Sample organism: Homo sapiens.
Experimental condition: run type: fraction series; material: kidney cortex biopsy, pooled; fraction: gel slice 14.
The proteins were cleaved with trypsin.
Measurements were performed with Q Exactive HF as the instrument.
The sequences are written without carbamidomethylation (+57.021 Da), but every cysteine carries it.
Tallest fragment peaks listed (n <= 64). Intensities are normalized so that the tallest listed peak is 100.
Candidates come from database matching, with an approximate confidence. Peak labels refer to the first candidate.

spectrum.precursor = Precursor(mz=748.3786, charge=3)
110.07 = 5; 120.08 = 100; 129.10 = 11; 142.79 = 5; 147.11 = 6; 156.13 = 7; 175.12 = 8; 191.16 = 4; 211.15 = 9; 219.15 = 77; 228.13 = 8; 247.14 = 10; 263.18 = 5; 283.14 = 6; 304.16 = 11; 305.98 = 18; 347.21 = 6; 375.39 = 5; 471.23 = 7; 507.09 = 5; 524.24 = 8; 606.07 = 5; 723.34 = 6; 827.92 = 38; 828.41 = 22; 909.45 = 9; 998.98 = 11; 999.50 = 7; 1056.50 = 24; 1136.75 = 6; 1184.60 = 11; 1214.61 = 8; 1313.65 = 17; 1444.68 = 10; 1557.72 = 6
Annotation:
175.12 → y1 +R
524.24 → y4 +AYD
909.45 → y8
1056.50 → y9 +F
1184.60 → y10 +K
1313.65 → y11 +E
1444.68 → y12 +M
827.92 → y14^2 +PI
998.98 → y18^2
247.14 → b2 +FV
304.16 → b3 +G
219.15 → a2
211.15 → internal PI
228.13 → internal VGA
471.23 → internal PIME
120.08 → imm. F
Best hit: FVGAVDPIMEKFNASIAYDR
Confidence: very strong, 99%
Competing matches: none close
Chemical formula: C102H155N25O30S | Theoretical neutral mass: 2242.1092 Da | Protein match: Argininosuccinate lyase (ASL, P04424) | Position in protein: 13-32 | Taxon: Homo sapiens | Observed mass: 2242.114 Da